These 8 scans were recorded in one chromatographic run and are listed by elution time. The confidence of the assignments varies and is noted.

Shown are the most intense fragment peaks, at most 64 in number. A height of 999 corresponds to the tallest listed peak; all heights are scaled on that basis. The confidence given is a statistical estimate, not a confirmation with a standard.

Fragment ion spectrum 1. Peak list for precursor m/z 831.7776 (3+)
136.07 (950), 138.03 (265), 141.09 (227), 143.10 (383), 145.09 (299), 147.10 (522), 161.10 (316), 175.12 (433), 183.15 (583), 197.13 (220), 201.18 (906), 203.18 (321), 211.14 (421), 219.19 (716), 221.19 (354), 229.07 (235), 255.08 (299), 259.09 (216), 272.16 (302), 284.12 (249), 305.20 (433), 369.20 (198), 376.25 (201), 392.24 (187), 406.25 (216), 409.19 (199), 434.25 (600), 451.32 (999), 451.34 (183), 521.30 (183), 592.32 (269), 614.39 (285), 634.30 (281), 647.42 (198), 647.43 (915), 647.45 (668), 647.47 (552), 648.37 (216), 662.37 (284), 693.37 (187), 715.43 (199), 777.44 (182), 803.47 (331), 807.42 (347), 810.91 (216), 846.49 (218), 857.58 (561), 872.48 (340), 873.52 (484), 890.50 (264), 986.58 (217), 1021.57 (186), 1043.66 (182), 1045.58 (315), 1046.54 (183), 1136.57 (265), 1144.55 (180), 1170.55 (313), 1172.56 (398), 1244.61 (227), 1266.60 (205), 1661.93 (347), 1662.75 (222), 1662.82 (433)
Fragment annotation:
451.32,y1
434.25,b1
873.52,y5
614.39,y2
1136.57,b7
890.50,b5
986.58,y6
648.37,b3
406.25,a1
715.43,y3
1021.57,b6
777.44,b4
Interpretation: [iTRAQ8plex]-ETIELMDEQNLSATYK[iTRAQ8plex]
Estimated confidence: fair, 75%
Not ruled out: other [speculative, 25%]

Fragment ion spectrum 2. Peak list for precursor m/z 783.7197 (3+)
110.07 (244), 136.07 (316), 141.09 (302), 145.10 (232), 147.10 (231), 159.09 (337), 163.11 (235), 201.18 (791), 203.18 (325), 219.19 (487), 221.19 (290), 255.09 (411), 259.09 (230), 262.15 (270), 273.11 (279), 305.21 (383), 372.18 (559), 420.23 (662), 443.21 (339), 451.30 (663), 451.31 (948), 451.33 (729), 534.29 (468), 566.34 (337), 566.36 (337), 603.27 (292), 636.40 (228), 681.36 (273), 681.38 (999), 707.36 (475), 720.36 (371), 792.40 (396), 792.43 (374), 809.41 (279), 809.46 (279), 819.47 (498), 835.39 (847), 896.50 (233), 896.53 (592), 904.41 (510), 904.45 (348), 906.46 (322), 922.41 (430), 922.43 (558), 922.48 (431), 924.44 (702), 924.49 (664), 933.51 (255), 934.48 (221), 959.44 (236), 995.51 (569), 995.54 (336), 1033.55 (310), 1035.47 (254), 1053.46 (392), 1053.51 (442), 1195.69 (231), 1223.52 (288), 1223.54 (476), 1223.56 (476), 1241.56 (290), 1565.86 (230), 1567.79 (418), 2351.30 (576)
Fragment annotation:
681.38,y3
451.31,y1
835.39,b4
924.44,y5
420.23,b1
995.51,y6
904.41,b5-H2O
1223.54,b8-H2O
534.29,b2
922.41,b5
792.40,y4-NH3
1053.46,b6
720.36,b3
566.34,y2
159.09,Imm-W
906.46,y5-H2O
1241.56,b8
Interpretation: [iTRAQ8plex]-DNWDSMTSLADQN[Deamidated]DK[iTRAQ8plex]
Estimated confidence: firm, 98%
Not ruled out: none close
Modified residues: an iTRAQ 8-plex tag on the N-terminus, deamidation on N13 and an iTRAQ 8-plex tag on K15 | Precursor error: +13.6 ppm | Matched intensity: 34%

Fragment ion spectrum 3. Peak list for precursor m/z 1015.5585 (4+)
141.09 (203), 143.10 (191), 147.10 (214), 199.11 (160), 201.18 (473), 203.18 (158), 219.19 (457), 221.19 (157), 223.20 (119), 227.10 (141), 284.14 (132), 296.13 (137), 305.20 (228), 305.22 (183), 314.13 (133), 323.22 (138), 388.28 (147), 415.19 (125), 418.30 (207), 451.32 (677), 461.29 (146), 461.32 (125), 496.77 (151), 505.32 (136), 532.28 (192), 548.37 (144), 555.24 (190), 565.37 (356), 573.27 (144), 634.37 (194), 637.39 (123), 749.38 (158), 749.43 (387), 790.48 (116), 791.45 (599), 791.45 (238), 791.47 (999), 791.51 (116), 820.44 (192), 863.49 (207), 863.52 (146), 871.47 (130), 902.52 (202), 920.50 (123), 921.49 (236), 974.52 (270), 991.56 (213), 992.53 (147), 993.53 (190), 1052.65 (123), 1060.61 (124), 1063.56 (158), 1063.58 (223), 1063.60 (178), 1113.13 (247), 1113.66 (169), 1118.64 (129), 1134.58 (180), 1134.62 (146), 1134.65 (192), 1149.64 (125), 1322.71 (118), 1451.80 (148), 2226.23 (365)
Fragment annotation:
451.32,y1
565.37,y2
974.52,b7-H2O
1113.13,b16^2
791.45,y4
921.49,b6
991.56,y6
418.30,b1
634.37,b3
820.44,b5
1134.58,b9
749.38,b4
1063.56,b8
992.53,b7
314.13,internal PSE
920.50,y5
Interpretation: [iTRAQ8plex]-LSEN[Deamidated]ATAAASTEVEIK[iTRAQ8plex]PSETSAIASAEPENK[iTRAQ8plex]
Estimated confidence: good, 85%
Not ruled out: other [speculative, 15%]
Modified residues: an iTRAQ 8-plex tag on the N-terminus, deamidation on N4, an iTRAQ 8-plex tag on K16 and an iTRAQ 8-plex tag on K31 | Precursor error: +18.2 ppm | Matched intensity: 27% | Protein: HMA domain-containing protein (Ahy_A02g008414, A0A445EEB0) | Position in protein: 83-113

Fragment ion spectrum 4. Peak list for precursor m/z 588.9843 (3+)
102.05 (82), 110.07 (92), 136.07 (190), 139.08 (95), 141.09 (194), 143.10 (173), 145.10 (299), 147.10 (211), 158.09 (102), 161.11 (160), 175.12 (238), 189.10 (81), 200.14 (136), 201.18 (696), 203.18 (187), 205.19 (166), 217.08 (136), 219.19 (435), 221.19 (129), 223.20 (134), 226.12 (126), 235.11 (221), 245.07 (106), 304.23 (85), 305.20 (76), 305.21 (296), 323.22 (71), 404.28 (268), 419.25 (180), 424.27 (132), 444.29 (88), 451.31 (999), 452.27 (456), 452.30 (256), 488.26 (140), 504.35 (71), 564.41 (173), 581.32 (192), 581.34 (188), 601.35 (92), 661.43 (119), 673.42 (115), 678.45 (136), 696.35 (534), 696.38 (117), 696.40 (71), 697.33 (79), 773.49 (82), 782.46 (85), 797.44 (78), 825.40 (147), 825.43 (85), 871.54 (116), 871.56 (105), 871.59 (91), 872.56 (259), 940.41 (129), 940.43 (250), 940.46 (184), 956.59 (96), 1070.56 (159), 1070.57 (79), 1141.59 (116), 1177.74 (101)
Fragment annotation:
451.31,y1
696.35,b3
940.43,b5
581.32,b2
564.41,y2
825.40,b4
678.45,y3
661.43,y3-NH3
Interpretation: [iTRAQ8plex]-FEDEN[Deamidated]FNLK[iTRAQ8plex]
Estimated confidence: firm, 98%
Not ruled out: none close
Modified residues: an iTRAQ 8-plex tag on the N-terminus, deamidation on N5 and an iTRAQ 8-plex tag on K9 | Precursor error: +6.8 ppm | Matched intensity: 22%

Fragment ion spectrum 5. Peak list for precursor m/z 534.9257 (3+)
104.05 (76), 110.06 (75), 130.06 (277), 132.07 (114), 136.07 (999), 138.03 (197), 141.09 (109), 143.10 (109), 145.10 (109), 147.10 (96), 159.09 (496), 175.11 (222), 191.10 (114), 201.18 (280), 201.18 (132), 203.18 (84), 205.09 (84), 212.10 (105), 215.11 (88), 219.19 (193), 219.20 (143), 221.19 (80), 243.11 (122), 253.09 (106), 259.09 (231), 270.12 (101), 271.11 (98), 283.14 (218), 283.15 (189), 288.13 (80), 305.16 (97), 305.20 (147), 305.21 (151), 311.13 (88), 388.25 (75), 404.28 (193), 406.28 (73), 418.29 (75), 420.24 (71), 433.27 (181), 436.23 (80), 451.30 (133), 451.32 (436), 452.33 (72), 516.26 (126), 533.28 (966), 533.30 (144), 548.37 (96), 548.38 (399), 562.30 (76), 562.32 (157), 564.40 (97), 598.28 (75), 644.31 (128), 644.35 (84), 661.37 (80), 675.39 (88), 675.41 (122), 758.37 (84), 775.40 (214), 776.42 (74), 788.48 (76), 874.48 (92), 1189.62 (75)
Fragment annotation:
533.28,y4
775.40,y6
283.15,a2
644.31,y5-NH3
516.26,y4-NH3
305.16,y2-NH3
311.13,b2
758.37,y6-NH3
436.23,y3
Interpretation: YFWTMVNQPNFR
Estimated confidence: fair, 80%
Not ruled out: other [speculative, 20%]

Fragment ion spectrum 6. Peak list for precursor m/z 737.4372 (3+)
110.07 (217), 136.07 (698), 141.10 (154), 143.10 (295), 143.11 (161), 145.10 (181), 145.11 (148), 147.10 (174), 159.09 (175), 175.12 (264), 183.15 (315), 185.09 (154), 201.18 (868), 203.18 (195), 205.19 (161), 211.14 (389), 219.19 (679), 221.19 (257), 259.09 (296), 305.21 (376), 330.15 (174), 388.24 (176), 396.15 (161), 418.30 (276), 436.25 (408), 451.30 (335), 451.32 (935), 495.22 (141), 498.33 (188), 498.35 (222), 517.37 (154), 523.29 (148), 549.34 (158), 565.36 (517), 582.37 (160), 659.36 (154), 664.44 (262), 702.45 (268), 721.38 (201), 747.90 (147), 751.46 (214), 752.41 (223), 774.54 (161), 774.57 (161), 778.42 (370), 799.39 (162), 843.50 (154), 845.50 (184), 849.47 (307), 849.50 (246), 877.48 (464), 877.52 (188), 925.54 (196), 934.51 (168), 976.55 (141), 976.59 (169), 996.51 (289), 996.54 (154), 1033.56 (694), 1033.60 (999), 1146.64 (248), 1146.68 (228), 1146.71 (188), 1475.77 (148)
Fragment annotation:
451.32,y1
1033.56,b8
565.36,y2
877.48,b6
436.25,b1
305.21,intact tag
778.42,b5
664.44,y3
1146.64,b9
751.46,y4
721.38,b4
934.51,y6-NH3
549.34,b2
976.55,b7
Interpretation: [iTRAQ8plex]-MLGN[Deamidated]GVVGILAESVNK[iTRAQ8plex]
Estimated confidence: firm, 98%
Not ruled out: none close
Modified residues: an iTRAQ 8-plex tag on the N-terminus, deamidation on N4 and an iTRAQ 8-plex tag on K16 | Precursor error: +13.4 ppm | Matched intensity: 29% | Protein: Uncharacterized protein (Ahy_A01g001768, A0A445EPD7) | Position in protein: 64-79

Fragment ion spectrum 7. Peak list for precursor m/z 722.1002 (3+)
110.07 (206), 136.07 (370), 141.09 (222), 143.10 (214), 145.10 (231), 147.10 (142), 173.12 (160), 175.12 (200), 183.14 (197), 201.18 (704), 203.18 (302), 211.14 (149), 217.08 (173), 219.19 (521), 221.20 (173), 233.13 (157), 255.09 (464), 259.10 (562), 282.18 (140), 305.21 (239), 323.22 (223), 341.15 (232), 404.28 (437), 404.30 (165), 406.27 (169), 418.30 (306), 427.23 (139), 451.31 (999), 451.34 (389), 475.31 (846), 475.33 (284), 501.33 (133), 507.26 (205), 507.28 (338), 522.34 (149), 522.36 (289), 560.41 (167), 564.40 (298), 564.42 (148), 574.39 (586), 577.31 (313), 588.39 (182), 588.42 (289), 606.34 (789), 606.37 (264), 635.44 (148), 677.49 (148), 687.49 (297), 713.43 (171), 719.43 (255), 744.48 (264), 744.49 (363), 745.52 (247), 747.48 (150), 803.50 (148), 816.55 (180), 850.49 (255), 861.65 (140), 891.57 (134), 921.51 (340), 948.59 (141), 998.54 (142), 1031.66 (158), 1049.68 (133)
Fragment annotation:
451.31,y1
475.31,b2
744.49,b5
418.30,b1
522.36,y2
588.39,b3
560.41,a3
635.44,y3
948.59,b7
891.57,b6
Interpretation: [iTRAQ8plex]-IGIVGFGTFGQFLAK[iTRAQ8plex] picked at isotope +1
Estimated confidence: fair, 80%
Not ruled out: [iTRAQ8plex]-IGIVGFGTFGQ[Deamidated]FLAK[iTRAQ8plex] [speculative, 20%]

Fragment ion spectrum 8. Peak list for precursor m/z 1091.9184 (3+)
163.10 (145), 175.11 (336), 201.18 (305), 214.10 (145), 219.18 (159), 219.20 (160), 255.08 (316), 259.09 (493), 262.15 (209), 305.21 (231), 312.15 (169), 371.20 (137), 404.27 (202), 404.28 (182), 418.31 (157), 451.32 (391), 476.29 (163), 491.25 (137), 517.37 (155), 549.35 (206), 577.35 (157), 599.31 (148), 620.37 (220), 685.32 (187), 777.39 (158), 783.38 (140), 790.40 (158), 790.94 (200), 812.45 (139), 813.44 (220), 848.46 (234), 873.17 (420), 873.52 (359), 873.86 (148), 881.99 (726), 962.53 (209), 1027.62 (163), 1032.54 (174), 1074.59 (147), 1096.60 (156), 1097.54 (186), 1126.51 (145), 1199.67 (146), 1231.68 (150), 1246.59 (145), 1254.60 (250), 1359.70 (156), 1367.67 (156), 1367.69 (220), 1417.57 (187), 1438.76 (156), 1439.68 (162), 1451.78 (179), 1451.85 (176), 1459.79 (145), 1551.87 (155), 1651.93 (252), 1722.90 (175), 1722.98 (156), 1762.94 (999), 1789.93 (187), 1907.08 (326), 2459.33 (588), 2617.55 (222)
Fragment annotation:
620.37,b3
813.44,b5-H2O
549.35,b2
1451.78,b11
1722.90,b14
777.39,y7
1367.67,y12
1074.59,b18^2
1126.51,y10
Interpretation: [iTRAQ8plex]-IMAPNAGELIHEAAIALQYDASSEDIAR
Estimated confidence: speculative, 25%
Not ruled out: other [fair, 75%]

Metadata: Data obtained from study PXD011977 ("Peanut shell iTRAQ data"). The material is from Arachis hypogaea. Conditions of this sample: run type: fraction series; material: shell; extract: high-pH reversed-phase peptide fraction; itraq channels: mixed treatment conditions. Protein cleavage by trypsin. Spectra were acquired on TripleTOF 5600.